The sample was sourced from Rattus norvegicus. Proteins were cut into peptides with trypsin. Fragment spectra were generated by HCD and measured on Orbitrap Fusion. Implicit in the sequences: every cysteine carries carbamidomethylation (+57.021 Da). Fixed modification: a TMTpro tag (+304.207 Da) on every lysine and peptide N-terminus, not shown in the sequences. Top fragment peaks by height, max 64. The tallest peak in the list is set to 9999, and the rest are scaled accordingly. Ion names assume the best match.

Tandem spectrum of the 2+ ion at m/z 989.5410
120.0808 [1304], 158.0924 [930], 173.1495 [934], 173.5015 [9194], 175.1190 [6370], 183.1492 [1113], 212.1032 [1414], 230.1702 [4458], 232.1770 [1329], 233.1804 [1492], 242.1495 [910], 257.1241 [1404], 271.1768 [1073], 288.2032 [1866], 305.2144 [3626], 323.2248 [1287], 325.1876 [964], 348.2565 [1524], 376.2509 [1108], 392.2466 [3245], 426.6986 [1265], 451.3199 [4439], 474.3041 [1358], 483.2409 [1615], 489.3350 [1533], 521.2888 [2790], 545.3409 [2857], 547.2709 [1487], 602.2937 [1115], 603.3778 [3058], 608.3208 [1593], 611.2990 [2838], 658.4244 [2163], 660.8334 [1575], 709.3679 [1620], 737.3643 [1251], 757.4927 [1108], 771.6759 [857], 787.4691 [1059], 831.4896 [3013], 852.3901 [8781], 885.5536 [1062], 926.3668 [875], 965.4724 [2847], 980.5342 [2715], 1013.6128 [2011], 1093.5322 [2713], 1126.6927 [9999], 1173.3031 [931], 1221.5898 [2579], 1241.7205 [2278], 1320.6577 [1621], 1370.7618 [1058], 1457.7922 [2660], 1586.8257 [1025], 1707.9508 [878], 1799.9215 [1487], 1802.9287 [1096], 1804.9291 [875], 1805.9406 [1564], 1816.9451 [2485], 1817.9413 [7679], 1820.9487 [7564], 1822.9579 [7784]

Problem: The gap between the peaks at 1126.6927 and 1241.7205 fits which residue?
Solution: Gap: 115.0278 | Match: aspartate (D) | Residue mass: 115.0269

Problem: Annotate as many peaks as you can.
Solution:
158.0924 y1-17
175.1190 y1
242.1495 int. LQ
257.1241 int. QQ
271.1768 y2-17
288.2032 y2
305.2144 tag ion
392.2466 b1
474.3041 y4
521.2888 b2
545.3409 y5
608.3208 b3
658.4244 y6
709.3679 a4
737.3643 b4
757.4927 y7
852.3901 b5
885.5536 y8
965.4724 b6
980.5342 prec-18(2+)
1013.6128 y9
1093.5322 b7
1126.6927 y10
1221.5898 b8
1241.7205 y11
1320.6577 b9
1370.7618 y12
1457.7922 y13
1586.8257 y14

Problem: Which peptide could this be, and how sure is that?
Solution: SESEDLQQVIASVLR
Probability: 99%

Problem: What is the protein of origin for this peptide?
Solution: Adenomatous polyposis coli protein (Apc, P70478), residues 533 to 547.

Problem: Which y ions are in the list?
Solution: y1, y2, y4, y5, y6, y7, y8, y9, y10, y11, y12, y13 and y14.

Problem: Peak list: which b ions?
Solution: b1, b2, b3, b4, b5, b6, b7, b8 and b9.